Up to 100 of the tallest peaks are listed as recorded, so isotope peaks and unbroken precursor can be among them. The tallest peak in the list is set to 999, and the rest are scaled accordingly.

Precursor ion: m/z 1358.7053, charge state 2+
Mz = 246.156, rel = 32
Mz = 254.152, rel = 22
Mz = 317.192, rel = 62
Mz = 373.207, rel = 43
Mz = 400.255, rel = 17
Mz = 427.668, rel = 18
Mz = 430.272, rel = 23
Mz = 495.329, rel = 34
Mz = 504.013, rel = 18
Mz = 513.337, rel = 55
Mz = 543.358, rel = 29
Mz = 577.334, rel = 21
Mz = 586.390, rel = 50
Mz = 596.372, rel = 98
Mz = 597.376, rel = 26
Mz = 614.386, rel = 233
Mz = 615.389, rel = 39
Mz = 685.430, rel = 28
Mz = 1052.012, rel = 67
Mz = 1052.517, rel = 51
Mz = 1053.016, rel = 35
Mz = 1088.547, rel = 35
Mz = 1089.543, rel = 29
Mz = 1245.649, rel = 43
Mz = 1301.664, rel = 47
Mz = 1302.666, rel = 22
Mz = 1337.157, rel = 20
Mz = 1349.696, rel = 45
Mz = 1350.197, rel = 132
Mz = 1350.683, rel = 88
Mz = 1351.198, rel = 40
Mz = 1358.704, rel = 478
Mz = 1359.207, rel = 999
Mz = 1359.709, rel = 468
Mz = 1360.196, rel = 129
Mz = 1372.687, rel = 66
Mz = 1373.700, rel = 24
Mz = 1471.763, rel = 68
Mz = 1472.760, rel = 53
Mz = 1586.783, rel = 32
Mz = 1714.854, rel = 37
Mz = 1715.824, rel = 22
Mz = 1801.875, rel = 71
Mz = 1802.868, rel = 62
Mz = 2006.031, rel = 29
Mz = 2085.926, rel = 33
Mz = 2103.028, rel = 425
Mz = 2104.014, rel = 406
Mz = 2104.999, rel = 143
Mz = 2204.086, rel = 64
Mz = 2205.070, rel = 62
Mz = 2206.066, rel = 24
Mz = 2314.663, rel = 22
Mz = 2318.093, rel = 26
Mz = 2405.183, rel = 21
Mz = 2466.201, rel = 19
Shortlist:
* KLASLTPGFSGADVANVC(+57.02)NEAALIAAR: 0.99
Mods: carbamidomethylation on C18
Chemical formula: C117H194N34O38S
Theoretical neutral mass: 2715.4014 Da
Share of listed intensity explained: 86%
Bond coverage: 16 of 26
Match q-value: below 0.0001
Neutral mass: 2715.396 Da
Order not fixed by the main ion series: K1-S4, P7-F9, G11-A12, N16-V17, C18-E20, A26-R27
Ion assignments: 246.156 y2+, 317.192 y3+, 373.207 int(ASLT), 400.255 b4+, 430.272 y4+, 495.329 b5-H2O+, 513.337 b5+, 543.358 y5+, 586.390 a6+, 596.372 b6-H2O+, 597.376 b6-H2O+ iso1, 614.386 b6+, 615.389 b6+ iso1, 685.430 y7+, 1052.012 b21++, 1052.517 b21++ iso1, 1053.016 b21++ iso2, 1088.547 y10+, 1089.543 y10+ iso1, 1245.649 b13+, 1301.664 y12+, 1302.666 y12+ iso1, 1349.696 precursor-H2O++, 1350.197 precursor-NH3++, 1358.704 precursor++, 1359.207 precursor++ iso1, 1359.709 precursor++ iso2, 1372.687 y13+, 1373.700 y13+ iso1, 1471.763 y14+, 1472.760 y14+ iso1, 1586.783 y15+, 1714.854 y17+, 1801.875 y18+, 1802.868 y18+ iso1, 2103.028 b21+, 2104.014 b21+ iso1, 2204.086 y22+

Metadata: The study's record names Homo sapiens and Mus musculus. Cleaved with trypsin. Spectra from Q Exactive.